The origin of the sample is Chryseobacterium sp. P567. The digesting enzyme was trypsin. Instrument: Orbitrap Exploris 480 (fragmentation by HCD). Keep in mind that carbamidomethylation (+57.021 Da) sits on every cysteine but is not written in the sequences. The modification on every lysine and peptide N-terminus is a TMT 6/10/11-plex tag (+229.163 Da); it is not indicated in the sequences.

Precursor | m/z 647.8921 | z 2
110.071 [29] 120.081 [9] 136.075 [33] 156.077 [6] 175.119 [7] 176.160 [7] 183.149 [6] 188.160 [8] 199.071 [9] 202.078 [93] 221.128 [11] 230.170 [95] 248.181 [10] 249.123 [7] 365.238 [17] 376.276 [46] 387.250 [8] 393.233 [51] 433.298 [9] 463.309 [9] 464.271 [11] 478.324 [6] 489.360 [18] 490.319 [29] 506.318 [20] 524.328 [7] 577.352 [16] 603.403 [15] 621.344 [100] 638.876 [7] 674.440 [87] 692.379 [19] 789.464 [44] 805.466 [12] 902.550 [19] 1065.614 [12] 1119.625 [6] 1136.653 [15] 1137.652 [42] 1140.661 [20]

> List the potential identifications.
* YIN(+0.98)AIGGK (99%)

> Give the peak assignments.
136.08 -> imm. Y, 230.17 -> intact tag, 365.24 -> a1, 376.28 -> y1, 393.23 -> b1, 433.30 -> y2, 478.32 -> a2, 490.32 -> y3, 506.32 -> b2, 603.40 -> y4, 621.34 -> b3, 674.44 -> y5, 692.38 -> b4, 789.46 -> y6, 805.47 -> b5, 902.55 -> y7

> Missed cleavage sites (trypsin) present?
No missed sites.

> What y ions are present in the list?
y1, y2, y3, y4, y5, y6 and y7.